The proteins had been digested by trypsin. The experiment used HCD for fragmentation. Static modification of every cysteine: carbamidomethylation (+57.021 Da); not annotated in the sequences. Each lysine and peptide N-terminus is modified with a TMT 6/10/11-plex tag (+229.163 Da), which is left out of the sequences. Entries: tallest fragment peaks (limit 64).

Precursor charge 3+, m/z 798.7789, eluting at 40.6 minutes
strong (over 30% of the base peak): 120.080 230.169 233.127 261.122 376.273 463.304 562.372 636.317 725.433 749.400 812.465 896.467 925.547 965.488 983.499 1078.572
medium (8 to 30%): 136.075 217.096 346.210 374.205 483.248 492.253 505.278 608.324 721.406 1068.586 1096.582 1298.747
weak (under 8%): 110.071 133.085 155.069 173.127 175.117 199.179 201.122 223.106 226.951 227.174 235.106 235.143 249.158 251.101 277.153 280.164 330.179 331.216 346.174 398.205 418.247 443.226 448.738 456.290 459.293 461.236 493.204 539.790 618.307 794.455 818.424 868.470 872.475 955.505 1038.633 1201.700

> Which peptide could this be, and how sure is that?
TSSMIFSIPYIISYVSK (confidence 99%)

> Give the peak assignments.
m/z 376.273: y1
m/z 463.304: y2
m/z 562.372: y3
m/z 725.433: y4
m/z 812.465: y5
m/z 925.547: y6
m/z 1038.633: y7
m/z 1201.700: y8
m/z 1298.747: y9
m/z 331.216: b1
m/z 418.247: b2
m/z 505.278: b3
m/z 636.317: b4
m/z 749.400: b5
m/z 896.467: b6
m/z 983.499: b7
m/z 1096.582: b8
m/z 794.455: y5-H2O
m/z 618.307: b4-H2O
m/z 965.488: b7-H2O
m/z 1078.572: b8-H2O
m/z 608.324: a4
m/z 721.406: a5
m/z 868.470: a6
m/z 955.505: a7
m/z 1068.586: a8
m/z 173.127: internal SI-CO
m/z 199.179: internal II-CO
m/z 201.122: internal SI
m/z 217.096: internal FS-H2O
m/z 223.106: internal SY-CO
m/z 227.174: internal II
m/z 233.127: internal PY-CO
m/z 235.106: internal FS
m/z 249.158: internal YI-CO
m/z 251.101: internal SY
m/z 261.122: internal PY
m/z 277.153: internal YI
m/z 374.205: internal IPY
m/z 461.236: internal SIPY
m/z 120.080: imm F
m/z 136.075: imm Y
m/z 230.169: tag ion

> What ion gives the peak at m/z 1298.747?
At m/z 1298.747 the ion is y9, which denotes the last 9 residues (PYIISYVSK), charge 1+.

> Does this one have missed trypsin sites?
Missed cleavages: none.